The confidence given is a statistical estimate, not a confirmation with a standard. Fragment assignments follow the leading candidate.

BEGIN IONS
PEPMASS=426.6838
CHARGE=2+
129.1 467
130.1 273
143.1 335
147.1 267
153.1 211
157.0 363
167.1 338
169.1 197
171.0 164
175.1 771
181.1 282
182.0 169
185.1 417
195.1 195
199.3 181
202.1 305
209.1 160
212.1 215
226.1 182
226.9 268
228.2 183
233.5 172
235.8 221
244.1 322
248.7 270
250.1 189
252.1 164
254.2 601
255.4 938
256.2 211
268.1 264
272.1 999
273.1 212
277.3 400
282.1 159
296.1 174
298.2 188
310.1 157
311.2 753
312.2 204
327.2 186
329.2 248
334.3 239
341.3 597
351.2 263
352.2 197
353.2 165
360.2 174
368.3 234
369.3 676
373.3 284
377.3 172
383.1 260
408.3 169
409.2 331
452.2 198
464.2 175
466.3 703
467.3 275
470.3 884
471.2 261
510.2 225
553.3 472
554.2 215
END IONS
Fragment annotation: 175.1 y1 +R, 510.2 y4 +AS[Phospho]P, 341.3 y3-H3PO4, 244.1 a3, 254.2 b3-H2O or y2-H2O, 272.1 y2 or b3
Rank 1: AEAAAS[Phospho]PR
Confidence: favoured, 65%
Could also be: S[Phospho]NTPTPR, outside chance, 15%; something unlisted, outside chance, 20%
More than one sequence is compatible with the scan.
Neutral mass: 851.353 Da

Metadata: Source organism: Mus musculus. Instrument used: Orbitrap Fusion Lumos. The fragment scans are low resolution (about ±0.5 m/z).